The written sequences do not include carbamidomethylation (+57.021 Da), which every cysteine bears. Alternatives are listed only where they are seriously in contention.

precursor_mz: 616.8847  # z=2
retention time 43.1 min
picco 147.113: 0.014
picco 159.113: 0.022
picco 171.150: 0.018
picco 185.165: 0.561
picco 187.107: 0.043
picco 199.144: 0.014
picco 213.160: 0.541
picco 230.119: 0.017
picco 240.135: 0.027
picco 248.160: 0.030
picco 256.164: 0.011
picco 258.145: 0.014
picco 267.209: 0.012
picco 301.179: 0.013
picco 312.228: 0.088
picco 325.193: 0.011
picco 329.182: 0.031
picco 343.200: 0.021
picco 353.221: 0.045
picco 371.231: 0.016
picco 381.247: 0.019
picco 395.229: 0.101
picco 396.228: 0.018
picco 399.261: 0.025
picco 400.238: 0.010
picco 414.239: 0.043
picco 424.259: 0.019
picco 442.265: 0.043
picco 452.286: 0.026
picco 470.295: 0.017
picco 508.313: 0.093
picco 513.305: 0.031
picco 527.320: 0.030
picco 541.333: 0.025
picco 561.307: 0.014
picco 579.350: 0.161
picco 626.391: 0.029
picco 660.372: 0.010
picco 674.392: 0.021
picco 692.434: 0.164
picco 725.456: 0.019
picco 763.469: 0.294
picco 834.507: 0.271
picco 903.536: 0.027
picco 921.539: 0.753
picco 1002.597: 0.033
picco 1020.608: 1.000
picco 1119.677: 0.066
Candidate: LVVSAAIALFTK - 0.99
Mods: none
Formula: C59H101N13O15
Error: +0.7 ppm
Matched intensity: 92%
Bonds covered: 11 of 11
From protein: Iron-sulfur binding oxidoreductase (E5676_scaffold202G002130, A0A5A7SHS8)
Location: 60-71
Observed mass: 1231.755 Da
Explained peaks:
mz,ion
1020.61,y10
921.54,y9
185.17,a2
213.16,b2
763.47,y7
834.51,y8
692.43,y6
579.35,y5
395.23,y3
508.31,y4
312.23,b3
1119.68,y11
187.11,internal VS
1002.60,y10-H2O
329.18,internal VSAA
248.16,y2
903.54,y9-H2O
240.14,internal VSA-H2O
452.29,b5-H2O
541.33,b6
399.26,b4
159.11,internal VS-CO
343.20,internal SAAI
725.46,b8
381.25,b4-H2O
171.15,internal VV-CO
470.30,b5
258.15,internal VSA
147.11,y1
199.14,internal VV
256.16,internal AAI

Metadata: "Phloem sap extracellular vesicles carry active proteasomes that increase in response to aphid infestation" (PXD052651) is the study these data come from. Organism: Cucumis melo var. momordica. Sample conditions: material: phloem sap extracellular vesicles. Proteolysis: trypsin. Acquisition instrument: TripleTOF 5600.